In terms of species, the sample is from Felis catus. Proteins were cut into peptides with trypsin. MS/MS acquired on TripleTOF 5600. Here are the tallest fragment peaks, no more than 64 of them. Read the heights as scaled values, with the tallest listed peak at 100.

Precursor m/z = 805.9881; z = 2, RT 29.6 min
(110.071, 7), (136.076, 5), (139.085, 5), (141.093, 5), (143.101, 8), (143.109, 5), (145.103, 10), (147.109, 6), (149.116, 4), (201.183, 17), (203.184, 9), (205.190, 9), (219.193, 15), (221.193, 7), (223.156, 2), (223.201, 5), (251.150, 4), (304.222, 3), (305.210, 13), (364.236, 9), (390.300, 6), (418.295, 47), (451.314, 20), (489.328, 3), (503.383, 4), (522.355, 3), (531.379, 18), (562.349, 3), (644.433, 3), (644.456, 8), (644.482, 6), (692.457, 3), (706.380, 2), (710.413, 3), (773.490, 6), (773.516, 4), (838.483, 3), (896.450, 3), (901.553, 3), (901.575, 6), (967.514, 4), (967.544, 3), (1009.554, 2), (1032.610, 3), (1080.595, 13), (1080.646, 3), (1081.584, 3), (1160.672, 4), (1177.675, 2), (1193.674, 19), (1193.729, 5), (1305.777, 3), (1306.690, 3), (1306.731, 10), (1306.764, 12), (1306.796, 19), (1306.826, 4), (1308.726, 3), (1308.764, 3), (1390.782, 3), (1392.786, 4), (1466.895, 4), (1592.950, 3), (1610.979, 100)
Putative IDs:
- [iTRAQ8plex]-LILEQMQK[iTRAQ8plex] | 99%
Error: -4.4 ppm
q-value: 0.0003
Source protein: Stress-induced-phosphoprotein 1 (STIP1, A0ABI8AM07)
Taxon: Felis catus
Order not shown by the fragments: none
Peak annotations: cleaved tag (305.210), a1 (390.300), b1 (418.295), y1 (451.314), a2 (503.383), b2 (531.379), y2-NH3 (562.349), b3 (644.456), y3 (710.413), b4 (773.516), y4 (838.483), b5 (901.575), y5 (967.514), b6 (1032.610), y6 (1080.595), b7 (1160.672), y7 (1193.674)